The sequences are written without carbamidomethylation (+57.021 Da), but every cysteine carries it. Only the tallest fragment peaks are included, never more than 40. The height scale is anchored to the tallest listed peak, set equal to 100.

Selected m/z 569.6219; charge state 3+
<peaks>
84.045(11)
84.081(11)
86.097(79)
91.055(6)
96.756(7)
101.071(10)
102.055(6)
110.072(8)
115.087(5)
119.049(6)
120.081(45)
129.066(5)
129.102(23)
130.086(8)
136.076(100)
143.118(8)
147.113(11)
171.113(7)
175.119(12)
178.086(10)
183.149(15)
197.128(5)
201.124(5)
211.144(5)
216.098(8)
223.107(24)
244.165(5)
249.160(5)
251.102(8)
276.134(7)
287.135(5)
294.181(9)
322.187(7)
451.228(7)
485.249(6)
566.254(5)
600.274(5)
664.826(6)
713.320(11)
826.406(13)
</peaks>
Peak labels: 86.10 imm. L/I, 120.08 imm. F, 826.41 y6, 175.12 y1, 84.05 imm. E-H2O, 84.08 imm. K-NH3, 713.32 y5, 101.07 imm. Q, 322.19 y2, 451.23 y3, 102.06 imm. E, 566.25 y4
Ranking:
- GKNQDQPILFDEFR	0.90
Formula: C76H115N21O24; Monoisotopic mass: 1705.8424 Da; Intensity explained: 40%; Bonds covered: 6 of 13; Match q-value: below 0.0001; Protein match: Cupin-like domain-containing protein (TRIADDRAFT_64103, B3S1W2)

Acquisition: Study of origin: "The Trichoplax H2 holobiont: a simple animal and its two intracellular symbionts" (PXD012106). Sample source (organism): Trichoplax sp. H2. Recorded for this sample: material: whole animals. For digestion, trypsin was used. Tandem mass spectra were obtained on Q Exactive by means of HCD fragmentation.